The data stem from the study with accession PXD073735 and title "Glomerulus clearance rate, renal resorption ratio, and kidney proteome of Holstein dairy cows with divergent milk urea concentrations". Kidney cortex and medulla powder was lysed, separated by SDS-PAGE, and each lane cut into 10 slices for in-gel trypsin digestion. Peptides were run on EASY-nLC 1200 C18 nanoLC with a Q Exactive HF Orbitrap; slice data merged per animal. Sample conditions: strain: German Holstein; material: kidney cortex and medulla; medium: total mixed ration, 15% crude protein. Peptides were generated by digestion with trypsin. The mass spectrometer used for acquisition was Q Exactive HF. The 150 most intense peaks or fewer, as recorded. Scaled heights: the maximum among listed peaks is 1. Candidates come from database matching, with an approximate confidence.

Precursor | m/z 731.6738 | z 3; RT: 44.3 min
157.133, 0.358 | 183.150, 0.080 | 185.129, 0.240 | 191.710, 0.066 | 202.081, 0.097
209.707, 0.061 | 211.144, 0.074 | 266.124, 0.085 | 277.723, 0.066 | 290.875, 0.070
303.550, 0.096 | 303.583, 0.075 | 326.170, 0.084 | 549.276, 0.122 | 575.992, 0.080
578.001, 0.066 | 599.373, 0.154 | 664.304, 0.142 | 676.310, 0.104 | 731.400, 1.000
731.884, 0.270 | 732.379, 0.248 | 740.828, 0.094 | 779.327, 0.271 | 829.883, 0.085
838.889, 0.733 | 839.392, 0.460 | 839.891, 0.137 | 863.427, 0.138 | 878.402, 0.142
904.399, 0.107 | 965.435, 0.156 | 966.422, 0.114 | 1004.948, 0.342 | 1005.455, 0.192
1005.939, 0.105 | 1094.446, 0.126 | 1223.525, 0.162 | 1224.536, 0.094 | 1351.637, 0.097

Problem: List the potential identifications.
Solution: ALSNMPVEKEESVDDTWSR (0.99)

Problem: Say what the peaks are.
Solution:
549.276 → y4
664.304 → y5
779.327 → y6
878.402 → y7
965.435 → y8
1223.525 → y10
1351.637 → y11
676.310 → y11^2
740.828 → y12^2
838.889 → y14^2
904.399 → y15^2
1004.948 → y17^2
185.129 → b2
966.422 → b17^2
829.883 → y14-H2O^2
157.133 → a2
202.081 → int. SN
326.170 → int. PVE
839.392 → y14^2 iso1
839.891 → y14^2 iso2
1005.455 → y17^2 iso1
1224.536 → y10 iso1

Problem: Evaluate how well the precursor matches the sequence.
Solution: Expected m/z 731.6758; deviation -2.7 ppm.

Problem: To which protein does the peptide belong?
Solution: Aminopeptidase (ENPEP, F1MEM5), residues 257 to 275.

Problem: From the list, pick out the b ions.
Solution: b2 and b17.

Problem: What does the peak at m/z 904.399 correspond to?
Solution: The peak at m/z 904.399 is the ion y15^2, which here means the last 15 residues (MPVEKEESVDDTWSR), charge 2+.